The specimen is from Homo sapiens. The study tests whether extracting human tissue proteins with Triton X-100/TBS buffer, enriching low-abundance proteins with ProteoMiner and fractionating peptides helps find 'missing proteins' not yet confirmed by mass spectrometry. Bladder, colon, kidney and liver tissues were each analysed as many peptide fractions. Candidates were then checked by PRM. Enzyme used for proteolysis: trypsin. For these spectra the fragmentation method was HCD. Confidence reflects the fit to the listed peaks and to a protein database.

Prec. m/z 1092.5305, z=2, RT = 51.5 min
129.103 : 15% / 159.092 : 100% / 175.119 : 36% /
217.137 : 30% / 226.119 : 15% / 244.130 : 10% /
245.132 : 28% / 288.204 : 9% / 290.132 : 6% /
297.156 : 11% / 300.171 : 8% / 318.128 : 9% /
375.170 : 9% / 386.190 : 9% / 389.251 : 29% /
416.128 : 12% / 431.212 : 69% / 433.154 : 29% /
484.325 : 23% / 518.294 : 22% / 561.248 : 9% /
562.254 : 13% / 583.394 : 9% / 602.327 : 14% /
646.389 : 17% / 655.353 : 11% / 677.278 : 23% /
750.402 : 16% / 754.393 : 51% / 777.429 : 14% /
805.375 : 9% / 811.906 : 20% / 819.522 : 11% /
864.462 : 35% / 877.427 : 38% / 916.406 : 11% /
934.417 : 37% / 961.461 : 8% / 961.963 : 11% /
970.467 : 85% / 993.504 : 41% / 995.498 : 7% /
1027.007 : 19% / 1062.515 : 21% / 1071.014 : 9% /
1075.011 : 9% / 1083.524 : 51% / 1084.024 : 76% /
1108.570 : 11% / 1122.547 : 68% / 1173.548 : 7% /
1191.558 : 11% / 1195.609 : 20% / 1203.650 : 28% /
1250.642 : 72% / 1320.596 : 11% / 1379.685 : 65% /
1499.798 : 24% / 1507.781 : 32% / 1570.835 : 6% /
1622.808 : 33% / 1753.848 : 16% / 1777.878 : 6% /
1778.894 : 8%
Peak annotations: y1+ (175.119), y2+ (288.204), y3+ (389.251), y4+ (518.294), y5+ (646.389), y6+ (777.429), y7+ (864.462), y8+ (993.504), y9+ (1122.547), y10+ (1250.642), y11+ (1379.685), y12+ (1507.781), y12++ (754.393), y13+ (1622.808), y13++ (811.906), y14+ (1753.848), y14++ (877.427), y15++ (970.467), y16++ (1027.007), b2+ (245.132), b3+ (431.212), b4+ (562.254), b5+ (677.278), b6+ (805.375), b7+ (934.417), b8+ (1062.515), b9+ (1191.558), b10+ (1320.596), y15-H2O++ (961.461), y15-NH3++ (961.963), b7-H2O+ (916.406), b9-H2O+ (1173.548), a2+ (217.137), p-H2O++ (1083.524), p-NH3++ (1084.024), int(DK) (244.130), int(WM-CO) (290.132), int(LW) (300.171), int(WM) (318.128), int(MDK) (375.170), int(WMD) (433.154), int(WMDK) (561.248), imm. W (159.092)
Best candidate: MLWMDKEKEESMKETLR
Confidence: very high
PTMs: none
Chemical formula: C93H154N24O30S3
Monoisotopic mass: 2183.0425 Da
Precursor error: +1.8 ppm